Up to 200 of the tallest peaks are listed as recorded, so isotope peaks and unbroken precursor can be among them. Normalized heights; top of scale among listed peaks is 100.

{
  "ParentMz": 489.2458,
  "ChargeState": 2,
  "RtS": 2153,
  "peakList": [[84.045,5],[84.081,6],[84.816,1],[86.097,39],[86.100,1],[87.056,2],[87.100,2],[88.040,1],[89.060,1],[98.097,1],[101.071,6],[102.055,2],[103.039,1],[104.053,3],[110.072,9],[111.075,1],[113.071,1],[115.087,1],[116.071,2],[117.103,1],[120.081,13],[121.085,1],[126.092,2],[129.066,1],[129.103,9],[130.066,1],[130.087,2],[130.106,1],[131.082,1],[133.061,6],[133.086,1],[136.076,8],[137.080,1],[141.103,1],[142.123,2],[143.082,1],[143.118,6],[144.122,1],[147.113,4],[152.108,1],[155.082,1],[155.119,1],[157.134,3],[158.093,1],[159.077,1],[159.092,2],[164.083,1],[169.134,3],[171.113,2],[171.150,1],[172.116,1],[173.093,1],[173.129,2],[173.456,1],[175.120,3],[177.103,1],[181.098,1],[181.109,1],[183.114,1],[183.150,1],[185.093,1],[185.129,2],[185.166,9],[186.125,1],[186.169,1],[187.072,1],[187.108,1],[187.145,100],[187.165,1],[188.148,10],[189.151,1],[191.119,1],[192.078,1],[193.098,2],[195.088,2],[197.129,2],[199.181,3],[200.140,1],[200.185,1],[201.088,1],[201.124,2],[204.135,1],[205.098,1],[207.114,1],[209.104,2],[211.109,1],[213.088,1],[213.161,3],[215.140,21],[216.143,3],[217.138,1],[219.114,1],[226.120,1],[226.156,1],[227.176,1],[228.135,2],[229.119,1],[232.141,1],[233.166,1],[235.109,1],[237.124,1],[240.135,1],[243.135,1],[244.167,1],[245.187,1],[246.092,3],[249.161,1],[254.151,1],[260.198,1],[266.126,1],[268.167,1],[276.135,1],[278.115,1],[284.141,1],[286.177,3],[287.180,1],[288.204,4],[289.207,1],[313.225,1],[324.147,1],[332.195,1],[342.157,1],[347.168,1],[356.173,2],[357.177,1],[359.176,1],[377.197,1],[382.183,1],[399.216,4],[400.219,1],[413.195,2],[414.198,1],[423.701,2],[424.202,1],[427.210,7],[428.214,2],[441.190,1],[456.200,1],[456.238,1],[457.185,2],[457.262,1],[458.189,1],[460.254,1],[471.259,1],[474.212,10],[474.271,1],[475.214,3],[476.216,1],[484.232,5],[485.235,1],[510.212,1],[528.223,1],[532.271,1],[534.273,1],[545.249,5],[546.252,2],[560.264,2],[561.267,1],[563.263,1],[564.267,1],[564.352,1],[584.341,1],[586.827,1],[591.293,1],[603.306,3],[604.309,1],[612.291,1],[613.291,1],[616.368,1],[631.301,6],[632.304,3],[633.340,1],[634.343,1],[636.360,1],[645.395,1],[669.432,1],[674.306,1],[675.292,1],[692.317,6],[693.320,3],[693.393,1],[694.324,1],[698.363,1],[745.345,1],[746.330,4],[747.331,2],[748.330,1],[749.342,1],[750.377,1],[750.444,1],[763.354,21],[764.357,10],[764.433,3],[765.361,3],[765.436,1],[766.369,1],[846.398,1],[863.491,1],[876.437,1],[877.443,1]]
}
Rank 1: TLAFAHGFN
Estimated probability: 99%
Lower-ranked matches: none found
Mods: none
Molecular formula: C46H64N12O12
Monoisotopic mass: 976.4767 Da
Mass error: +0.4 ppm
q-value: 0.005
Measured neutral mass: 976.477 Da
Cleavage: one end was not made by the enzyme
Order not shown by the fragments: H6-G7
What each peak is:
187.145	a(2)
86.097	imm(L/I)
215.140	b(2)
763.354	y(7)
120.081	imm(F)
188.148	a(2) isotope
764.357	y(7) isotope
474.212	y(4)
110.072	imm(H)
427.210	internal-AFAH
133.061	y(1)
692.317	y(6)
545.249	y(5)
746.330	y(7)-NH3
157.134	internal-LA-CO
286.177	b(3)
765.361	y(7) 2nd isotope
475.214	y(4) isotope
693.320	y(6) isotope
216.143	b(2) isotope
195.088	internal-HG
209.104	internal-AH
356.173	internal-FAH
87.056	imm(N)
413.195	internal-FAHG
87.100	imm(L/I) isotope
457.185	y(4)-NH3
428.214	internal-AFAH isotope
197.129	b(2)-H2O
747.331	y(7)-NH3 isotope
546.252	y(5) isotope
185.129	internal-LA
191.119	internal-AF-CO
181.109	internal-AH-CO
266.126	internal-AHG
342.157	internal-HGF
528.223	y(5)-NH3
121.085	imm(F) isotope
675.292	y(6)-NH3
876.437	y(8)
177.103	internal-GF-CO
357.177	internal-FAH isotope
205.098	internal-GF
332.195	internal-LAF
268.167	b(3)-H2O
287.180	b(3) isotope
456.200	y(4)-H2O
694.324	y(6) 2nd isotope
219.114	internal-AF
476.216	y(4) 2nd isotope
414.198	internal-FAHG isotope
698.363	b(7)
766.369	y(7) 3rd isotope
189.151	a(2) 2nd isotope
382.183	y(7)++
458.189	y(4)-NH3 isotope
877.443	y(8) isotope
748.330	y(7)-NH3 2nd isotope
111.075	imm(H) isotope

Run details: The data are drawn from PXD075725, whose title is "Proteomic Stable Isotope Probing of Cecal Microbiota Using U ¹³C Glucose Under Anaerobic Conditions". Recorded for this sample: organism: mouse cecal microbiota; treatment: 100% U-13C glucose labelling; medium: deoxygenated M9 medium with 0.3 g/L sodium thioglycolate; setting: anaerobic incubation. The enzyme used for digestion was trypsin. Spectra were acquired by HCD fragmentation; the instrument was Orbitrap Fusion Lumos.